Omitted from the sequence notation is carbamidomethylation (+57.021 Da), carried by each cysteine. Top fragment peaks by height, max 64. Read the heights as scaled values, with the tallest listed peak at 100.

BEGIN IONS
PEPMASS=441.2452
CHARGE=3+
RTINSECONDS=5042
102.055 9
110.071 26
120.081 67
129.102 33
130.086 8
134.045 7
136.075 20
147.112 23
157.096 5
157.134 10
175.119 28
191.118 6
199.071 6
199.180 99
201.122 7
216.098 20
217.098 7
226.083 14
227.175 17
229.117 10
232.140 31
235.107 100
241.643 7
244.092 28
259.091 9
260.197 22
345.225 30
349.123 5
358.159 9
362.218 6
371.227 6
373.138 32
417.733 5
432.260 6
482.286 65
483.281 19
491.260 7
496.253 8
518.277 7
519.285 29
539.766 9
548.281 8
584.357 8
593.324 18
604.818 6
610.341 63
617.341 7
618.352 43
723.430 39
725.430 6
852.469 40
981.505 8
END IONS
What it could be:
#1 LLNEEIQHLGR (confidence 0.99)
Elemental formula: C57H96N18O18 | Calculated monoisotopic mass: 1320.7150 Da | Precursor error: -0.9 ppm | Bond coverage: 10 of 10 | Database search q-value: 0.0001 | Measured neutral mass: 1320.714 Da | Order not fixed by the main ion series: none
What each peak is:
ion	m/z
y1	175.119
y2	232.140
y3	345.225
y4	482.286
y4^2	241.643
y5	610.341
y6	723.430
y6^2	362.218
y7	852.469
y8	981.505
y8^2	491.260
y9^2	548.281
y10^2	604.818
b2	227.175
y5-NH3	593.324
y7-H2O^2	417.733
y9-NH3^2	539.766
a2	199.180
internal-NE-CO	216.098
internal-NE-H2O	226.083
internal-NE	244.092
internal-EE	259.091
internal-NEE	373.138
Imm-E	102.055
Imm-H	110.071

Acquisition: Protein cleavage by trypsin. The mass spectrometer was Q Exactive.